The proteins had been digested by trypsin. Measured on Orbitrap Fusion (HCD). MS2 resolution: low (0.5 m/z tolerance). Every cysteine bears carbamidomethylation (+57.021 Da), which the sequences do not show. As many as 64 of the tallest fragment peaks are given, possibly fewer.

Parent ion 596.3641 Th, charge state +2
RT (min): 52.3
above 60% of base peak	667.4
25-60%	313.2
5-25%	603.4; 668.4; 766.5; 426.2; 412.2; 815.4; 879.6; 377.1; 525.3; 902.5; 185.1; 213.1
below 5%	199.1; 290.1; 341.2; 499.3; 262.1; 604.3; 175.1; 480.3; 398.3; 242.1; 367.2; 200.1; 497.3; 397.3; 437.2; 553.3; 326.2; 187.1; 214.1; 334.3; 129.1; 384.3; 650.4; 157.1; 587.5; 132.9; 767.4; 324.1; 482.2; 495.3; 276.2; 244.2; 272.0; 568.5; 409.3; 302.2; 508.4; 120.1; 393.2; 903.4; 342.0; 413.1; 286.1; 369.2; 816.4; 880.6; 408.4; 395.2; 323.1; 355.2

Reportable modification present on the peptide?
No, none to report.

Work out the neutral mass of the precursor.
1190.714 Da, i.e. (m/z − 1.00728) × 2.

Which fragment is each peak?
y1 at 175.1; y4 at 499.3; y6 at 667.4; y6^2+ at 334.3; y7 at 766.5; y8 at 879.6; b2 at 185.1; b3 at 313.2; b4 at 426.2; b5 at 525.3; y5-NH3 at 553.3; y6-NH3 at 650.4; a4 at 398.3; a5 at 497.3; y6 M+1 at 668.4; y7 M+1 at 767.4; y8 M+1 at 880.6

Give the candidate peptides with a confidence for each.
IAQLVPAPVQR (very high)